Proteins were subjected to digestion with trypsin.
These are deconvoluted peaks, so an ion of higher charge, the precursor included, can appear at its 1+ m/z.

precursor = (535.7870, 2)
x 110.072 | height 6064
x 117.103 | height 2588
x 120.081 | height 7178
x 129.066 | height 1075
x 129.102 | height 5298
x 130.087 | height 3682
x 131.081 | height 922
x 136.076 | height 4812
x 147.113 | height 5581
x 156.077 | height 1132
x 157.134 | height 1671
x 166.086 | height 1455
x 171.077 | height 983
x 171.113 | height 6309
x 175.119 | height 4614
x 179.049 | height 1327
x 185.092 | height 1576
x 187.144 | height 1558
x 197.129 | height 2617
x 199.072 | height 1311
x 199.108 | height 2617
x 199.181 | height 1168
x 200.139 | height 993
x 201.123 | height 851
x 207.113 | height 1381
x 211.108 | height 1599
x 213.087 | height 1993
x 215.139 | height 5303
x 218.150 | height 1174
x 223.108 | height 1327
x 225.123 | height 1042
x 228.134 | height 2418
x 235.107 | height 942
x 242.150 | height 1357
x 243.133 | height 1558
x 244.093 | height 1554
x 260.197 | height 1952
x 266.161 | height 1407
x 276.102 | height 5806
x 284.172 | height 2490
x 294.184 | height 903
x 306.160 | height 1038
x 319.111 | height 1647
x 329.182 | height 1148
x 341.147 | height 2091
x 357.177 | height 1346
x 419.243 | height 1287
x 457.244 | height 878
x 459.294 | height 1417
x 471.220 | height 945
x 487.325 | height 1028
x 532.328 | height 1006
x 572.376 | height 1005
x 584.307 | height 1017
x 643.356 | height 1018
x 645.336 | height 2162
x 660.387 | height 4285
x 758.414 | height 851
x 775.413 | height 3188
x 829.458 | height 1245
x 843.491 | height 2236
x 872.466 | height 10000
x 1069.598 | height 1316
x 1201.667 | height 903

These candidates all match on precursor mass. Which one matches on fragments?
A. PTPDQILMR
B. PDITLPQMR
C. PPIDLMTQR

Option A. b and y ions matched to peaks: 8 for A, 3 for B and 1 for C.

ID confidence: almost certain, 99%
Assignments: 872.466 is y7, 171.113 is a2, 175.119 is y1, 660.387 is y5, 775.413 is y6, 199.108 is b2, 341.147 is PDQ internal, 357.177 is DQI internal, 419.243 is y3, 306.160 is y2, 643.356 is y5-NH3, 532.328 is y4